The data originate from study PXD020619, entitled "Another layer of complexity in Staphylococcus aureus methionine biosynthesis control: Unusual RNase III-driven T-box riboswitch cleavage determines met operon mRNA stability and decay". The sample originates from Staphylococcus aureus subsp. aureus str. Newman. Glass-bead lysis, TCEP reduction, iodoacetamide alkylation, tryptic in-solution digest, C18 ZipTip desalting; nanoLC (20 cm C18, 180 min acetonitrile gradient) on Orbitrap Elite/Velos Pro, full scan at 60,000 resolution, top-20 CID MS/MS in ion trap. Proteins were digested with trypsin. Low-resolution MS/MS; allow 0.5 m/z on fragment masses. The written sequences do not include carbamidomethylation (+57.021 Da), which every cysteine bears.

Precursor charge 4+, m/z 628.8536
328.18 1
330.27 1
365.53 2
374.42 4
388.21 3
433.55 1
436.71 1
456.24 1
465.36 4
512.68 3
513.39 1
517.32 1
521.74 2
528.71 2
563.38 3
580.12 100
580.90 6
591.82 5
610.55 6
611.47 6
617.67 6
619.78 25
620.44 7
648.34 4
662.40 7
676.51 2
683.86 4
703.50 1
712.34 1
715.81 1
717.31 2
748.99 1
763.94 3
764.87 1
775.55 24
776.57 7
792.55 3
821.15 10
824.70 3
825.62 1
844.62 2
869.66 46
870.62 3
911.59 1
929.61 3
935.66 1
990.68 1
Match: LGHAIVALPGGCAIGSR[Label:13C(6)15N(4)]PIEQHIK[Label:13C(6)15N(2)] - firm, 98%
Mods: a heavy SILAC label on R17 and a heavy SILAC label on K24
Molecular formula: C98[13C]12H184N28[15N]6O30S
Mass error: -0.4 ppm
Intensity explained: 61%
From protein: UDP-N-acetylglucosamine 1-carboxyvinyltransferase 1 (murA1, Q931H5)
Position in protein: 108-131
Precursor neutral mass: 2511.385 Da
Residues whose order the peaks leave open: L1-G10, A13-K24
Labelled peaks: 465.36 is b10++, 580.12 is y16+++ or b18+++, 683.86 is y12++, 763.94 is y13++, 775.55 is y6+ or b8+, 792.55 is y14++, 821.15 is y15++ or b17++, 869.66 is y16++ or b18++, 929.61 is b10+